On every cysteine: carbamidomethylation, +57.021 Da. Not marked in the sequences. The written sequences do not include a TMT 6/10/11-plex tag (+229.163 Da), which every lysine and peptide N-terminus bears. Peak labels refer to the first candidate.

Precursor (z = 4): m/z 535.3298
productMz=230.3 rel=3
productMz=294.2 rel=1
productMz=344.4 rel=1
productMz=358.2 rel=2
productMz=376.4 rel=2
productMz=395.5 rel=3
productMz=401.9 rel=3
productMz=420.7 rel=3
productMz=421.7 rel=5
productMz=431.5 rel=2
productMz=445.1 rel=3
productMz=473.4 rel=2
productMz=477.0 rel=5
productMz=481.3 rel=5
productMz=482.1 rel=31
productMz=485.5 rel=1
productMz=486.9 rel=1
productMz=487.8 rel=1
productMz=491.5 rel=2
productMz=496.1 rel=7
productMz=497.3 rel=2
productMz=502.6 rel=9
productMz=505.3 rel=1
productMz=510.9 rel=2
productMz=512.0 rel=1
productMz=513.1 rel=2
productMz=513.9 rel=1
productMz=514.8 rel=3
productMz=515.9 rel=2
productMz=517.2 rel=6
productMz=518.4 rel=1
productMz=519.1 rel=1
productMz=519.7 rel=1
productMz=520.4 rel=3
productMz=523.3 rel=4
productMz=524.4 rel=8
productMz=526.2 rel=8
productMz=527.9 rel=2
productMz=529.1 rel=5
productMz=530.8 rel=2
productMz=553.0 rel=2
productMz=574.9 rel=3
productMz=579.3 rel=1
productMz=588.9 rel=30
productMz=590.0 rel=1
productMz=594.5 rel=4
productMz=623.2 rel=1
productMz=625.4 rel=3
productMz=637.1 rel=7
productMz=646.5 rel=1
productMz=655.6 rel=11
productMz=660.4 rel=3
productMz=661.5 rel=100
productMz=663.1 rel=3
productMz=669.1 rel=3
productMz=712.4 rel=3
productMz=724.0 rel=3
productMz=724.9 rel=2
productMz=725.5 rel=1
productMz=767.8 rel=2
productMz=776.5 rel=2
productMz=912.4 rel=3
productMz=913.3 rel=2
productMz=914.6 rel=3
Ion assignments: 482.1 y4^2 | 574.9 y6^2 | 588.9 b7^2 | 625.4 y7^2 | 669.1 y8^2 | 712.4 y9^2 | 776.5 y10^2
Putative peptide: KQSSTADTQKK, almost certain
Chemical formula: C81[13C]16H168N20[15N]4O28; Share of listed intensity explained: 22%; Backbone bonds with an ion: 6 of 10; Source protein: Nuclear mitotic apparatus protein 1 (Numa1, E9Q7G0); Position in protein: 2006-2016; Protein's organism: Mus musculus

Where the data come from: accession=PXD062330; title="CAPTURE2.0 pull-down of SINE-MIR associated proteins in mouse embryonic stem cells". The origin of the sample is Mus musculus. Conditions of this sample: strain: embryonic stem cells; material: cells; extract: CAPTURE2.0 biotin pull-down (biotinylated dCas9 with MIR-targeting sgRNAs). Proteins were subjected to digestion with trypsin. For these measurements the instrument was Orbitrap Eclipse and fragmentation was done by CID. Fragments were measured at unit resolution, so match them within 0.5 m/z.